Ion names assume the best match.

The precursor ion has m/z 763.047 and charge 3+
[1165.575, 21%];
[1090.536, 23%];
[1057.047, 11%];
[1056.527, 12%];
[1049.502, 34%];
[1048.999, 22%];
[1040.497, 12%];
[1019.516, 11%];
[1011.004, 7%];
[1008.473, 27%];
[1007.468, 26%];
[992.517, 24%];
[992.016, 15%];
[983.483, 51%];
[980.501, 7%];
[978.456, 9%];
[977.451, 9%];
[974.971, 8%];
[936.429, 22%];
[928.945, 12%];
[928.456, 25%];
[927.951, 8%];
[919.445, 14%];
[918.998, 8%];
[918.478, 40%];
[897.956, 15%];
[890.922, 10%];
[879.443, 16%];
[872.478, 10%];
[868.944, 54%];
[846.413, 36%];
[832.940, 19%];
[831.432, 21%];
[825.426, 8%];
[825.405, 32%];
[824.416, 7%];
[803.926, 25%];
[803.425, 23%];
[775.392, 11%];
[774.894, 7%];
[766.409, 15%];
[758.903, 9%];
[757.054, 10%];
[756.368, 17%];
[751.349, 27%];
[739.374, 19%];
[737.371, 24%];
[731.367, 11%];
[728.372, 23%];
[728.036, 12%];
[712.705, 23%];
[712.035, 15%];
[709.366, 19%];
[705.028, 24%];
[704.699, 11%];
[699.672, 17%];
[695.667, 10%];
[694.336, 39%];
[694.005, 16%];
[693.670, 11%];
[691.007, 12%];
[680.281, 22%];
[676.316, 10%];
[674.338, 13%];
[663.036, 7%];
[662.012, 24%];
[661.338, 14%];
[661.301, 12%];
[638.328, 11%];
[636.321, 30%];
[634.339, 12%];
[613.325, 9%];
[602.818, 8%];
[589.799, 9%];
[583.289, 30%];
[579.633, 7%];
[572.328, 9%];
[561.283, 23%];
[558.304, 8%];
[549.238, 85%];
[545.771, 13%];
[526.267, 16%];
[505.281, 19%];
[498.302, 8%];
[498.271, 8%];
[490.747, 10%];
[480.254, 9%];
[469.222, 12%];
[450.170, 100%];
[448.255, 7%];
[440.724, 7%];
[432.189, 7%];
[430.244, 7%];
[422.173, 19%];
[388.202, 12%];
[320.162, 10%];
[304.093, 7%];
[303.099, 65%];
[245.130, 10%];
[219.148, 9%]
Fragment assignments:
y3	320.16
int MKQ	388.20
int KDMG	432.19
y4	448.26
y9(2+)	490.75
y5	505.28
y10(2+)	526.27
y11-H2O(2+)	545.77
y12(2+)	583.29
y6	636.32
y15(2+)	739.37
y7	751.35
y16(2+)	803.43
y16(2+) M+1	803.93
y17(2+)	868.94
y8	879.44
y18(2+)	918.48
y9	980.50
y19(2+)	992.02
y19(2+) M+1	992.52
y11-H2O	1090.54
y12	1165.58
Best candidate: [Acetyl]-M[Oxidation]DFVMKQALGGATKDMGKMLG
Assignment confidence: very likely, 90%
PTMs: acetylation on the N-terminus and oxidation on M1 | Monoisotopic mass: 2286.0881 Da | Explained intensity: 25% | Cleavages seen: 14 of 20 | Organism: Mus musculus | Measured neutral mass: 2286.119 Da | Residues whose order the peaks leave open: M1-D2, Q7-L9, M19-G21

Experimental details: The sample was sourced from Mus musculus. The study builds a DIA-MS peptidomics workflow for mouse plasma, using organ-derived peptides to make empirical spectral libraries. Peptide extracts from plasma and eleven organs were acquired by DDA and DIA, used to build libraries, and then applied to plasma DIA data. Conditions of this sample: material: cerebellum; extract: endogenous peptide extract. Data were acquired on peptides that had not been treated with a protease. Source instrument: timsTOF HT.